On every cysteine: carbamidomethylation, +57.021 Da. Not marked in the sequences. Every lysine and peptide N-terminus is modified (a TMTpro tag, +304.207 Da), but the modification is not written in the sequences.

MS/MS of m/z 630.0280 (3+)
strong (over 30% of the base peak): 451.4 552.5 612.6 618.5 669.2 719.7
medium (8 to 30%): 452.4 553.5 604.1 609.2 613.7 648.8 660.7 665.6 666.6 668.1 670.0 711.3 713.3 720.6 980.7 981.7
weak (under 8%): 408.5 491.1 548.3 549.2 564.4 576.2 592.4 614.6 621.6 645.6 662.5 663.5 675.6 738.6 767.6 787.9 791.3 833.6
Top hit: ELQSAFNEITK
Certainty: firm, 99%
PTMs: only the fixed ones
Formula: C72[13C]14H140N16[15N]4O26
Theoretical neutral mass: 1887.0599 Da
Precursor error: +1.2 ppm
Share of listed intensity explained: 66%
Backbone bonds with an ion: 6 of 10
Neutral mass: 1887.062 Da
Order not shown by the fragments: E1-Q3, S4-A5, N7-E8
Identified fragments: 408.5: b5-H2O(2+), 451.4: y1, 452.4: y1 isotope, 491.1: b6(2+), 552.5: y2, 553.5: y2 isotope, 612.6: b8(2+), 662.5: y9-H2O(2+), 665.6: y3, 666.6: y3 isotope, 669.2: b9(2+), 675.6: b3, 719.7: b10(2+), 833.6: b5, 980.7: b6

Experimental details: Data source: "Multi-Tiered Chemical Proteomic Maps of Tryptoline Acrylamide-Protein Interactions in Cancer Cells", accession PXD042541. The sample was prepared from Homo sapiens. Conditions of this sample: strain: Ramos; material: cells. enzyme=trypsin. The spectra were recorded with CID fragmentation. Fragment masses are of low resolution, good to about 0.5 m/z.